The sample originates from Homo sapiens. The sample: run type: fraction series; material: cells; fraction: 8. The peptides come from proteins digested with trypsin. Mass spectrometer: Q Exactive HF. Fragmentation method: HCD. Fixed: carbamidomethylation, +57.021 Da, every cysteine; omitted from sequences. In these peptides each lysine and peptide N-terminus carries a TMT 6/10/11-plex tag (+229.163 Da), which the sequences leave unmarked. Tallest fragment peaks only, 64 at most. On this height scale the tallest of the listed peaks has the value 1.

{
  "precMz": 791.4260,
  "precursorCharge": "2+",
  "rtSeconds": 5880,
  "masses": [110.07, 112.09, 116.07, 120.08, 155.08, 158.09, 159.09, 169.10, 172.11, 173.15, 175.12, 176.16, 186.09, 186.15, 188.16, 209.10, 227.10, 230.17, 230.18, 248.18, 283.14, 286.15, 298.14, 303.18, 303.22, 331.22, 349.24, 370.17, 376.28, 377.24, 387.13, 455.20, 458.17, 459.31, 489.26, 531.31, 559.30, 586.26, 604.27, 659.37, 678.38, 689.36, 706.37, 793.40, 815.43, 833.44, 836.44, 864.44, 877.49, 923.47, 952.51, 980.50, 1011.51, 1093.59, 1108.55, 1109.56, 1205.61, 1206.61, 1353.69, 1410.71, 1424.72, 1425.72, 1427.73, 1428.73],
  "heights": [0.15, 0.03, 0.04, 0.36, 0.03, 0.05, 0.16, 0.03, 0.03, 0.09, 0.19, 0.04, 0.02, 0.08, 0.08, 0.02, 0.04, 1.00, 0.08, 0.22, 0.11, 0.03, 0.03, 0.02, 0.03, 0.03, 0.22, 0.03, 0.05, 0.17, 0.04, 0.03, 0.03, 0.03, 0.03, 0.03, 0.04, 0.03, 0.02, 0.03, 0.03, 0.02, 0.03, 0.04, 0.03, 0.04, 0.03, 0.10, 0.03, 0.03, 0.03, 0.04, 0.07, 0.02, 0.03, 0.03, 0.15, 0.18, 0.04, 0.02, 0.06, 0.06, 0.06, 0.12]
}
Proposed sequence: FPGQSSFLWQR
How sure: 99%
Modifications: only the fixed ones; Calculated monoisotopic mass: 1580.8303 Da; Error: +4.5 ppm; Share of listed intensity explained: 61%; Backbone bonds with an ion: 10 of 10; Protein's organism: Homo sapiens; Residues whose order the peaks leave open: none
Annotated peaks: 175.12 -> y1 | 303.18 -> y2 | 489.26 -> y3 | 836.44 -> y6 | 923.47 -> y7 | 1108.55 -> y9 | 1205.61 -> y10 | 377.24 -> b1 | 531.31 -> b3 | 659.37 -> b4 | 833.44 -> b6 | 980.50 -> b7 | 1093.59 -> b8 | 158.09 -> y1-NH3 | 286.15 -> y2-NH3 | 815.43 -> b6-H2O | 349.24 -> a1 | 952.51 -> a7 | 283.14 -> int(PGQ) | 370.17 -> int(PGQS) | 604.27 -> int(PGQSSF) | 112.09 -> R-NH3 immonium | 120.08 -> F immonium | 159.09 -> W immonium | 230.17 -> cleaved tag | 1109.56 -> y9 M+1 | 1206.61 -> y10 M+1